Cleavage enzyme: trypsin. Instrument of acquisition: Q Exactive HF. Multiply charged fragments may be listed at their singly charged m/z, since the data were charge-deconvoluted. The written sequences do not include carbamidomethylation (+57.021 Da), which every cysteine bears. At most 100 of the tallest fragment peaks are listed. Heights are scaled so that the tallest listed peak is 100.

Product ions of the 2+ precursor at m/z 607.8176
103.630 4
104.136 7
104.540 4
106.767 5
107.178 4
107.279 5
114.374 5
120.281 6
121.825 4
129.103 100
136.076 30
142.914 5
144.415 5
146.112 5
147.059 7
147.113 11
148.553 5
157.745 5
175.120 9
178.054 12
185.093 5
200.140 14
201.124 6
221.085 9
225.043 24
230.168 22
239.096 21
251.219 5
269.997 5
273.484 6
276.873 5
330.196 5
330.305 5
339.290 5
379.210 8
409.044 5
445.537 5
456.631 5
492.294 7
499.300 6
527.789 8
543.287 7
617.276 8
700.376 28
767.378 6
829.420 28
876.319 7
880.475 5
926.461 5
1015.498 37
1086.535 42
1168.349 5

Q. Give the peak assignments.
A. 175.120 (y1), 499.300 (y4), 700.376 (y6), 829.420 (y7), 1015.498 (y8), 1086.535 (y9), 200.140 (b2)

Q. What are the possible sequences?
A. {"KAWENSPNLR": "99%"}

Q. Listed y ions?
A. y1, y4, y6, y7, y8 and y9.

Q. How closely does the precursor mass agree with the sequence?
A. The calculated value is m/z 607.8175, and the resulting error is +0.2 ppm.

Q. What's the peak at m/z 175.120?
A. The identity of the m/z 175.120 peak is y1: the last residue (R), charge 1+.

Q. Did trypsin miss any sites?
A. Cleavage was missed after K1, for a total of 1.